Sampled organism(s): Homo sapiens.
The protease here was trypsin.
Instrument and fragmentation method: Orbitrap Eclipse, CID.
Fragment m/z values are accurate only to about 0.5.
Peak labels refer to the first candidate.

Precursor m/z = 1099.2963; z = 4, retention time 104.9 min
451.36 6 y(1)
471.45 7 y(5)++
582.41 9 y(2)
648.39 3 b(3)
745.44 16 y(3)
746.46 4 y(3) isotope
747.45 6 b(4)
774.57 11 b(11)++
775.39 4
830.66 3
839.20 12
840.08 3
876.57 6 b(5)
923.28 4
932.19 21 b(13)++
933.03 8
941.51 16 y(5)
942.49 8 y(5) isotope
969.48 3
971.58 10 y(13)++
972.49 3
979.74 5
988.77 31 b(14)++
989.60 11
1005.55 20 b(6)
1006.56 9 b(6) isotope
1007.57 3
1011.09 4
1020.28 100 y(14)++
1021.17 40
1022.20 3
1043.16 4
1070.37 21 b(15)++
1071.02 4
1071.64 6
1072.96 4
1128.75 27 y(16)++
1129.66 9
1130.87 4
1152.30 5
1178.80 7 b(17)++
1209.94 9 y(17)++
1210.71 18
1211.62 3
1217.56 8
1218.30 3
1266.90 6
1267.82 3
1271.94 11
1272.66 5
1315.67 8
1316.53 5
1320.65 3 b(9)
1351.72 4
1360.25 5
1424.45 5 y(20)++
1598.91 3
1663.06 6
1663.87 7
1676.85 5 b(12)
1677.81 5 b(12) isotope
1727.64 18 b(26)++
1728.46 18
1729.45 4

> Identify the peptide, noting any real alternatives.
1. (tmtpro)-VLMVEEPSMNLEWLYGC(cam)PPPYHTFEEPVYMK(tmtpro) (prob. 0.99)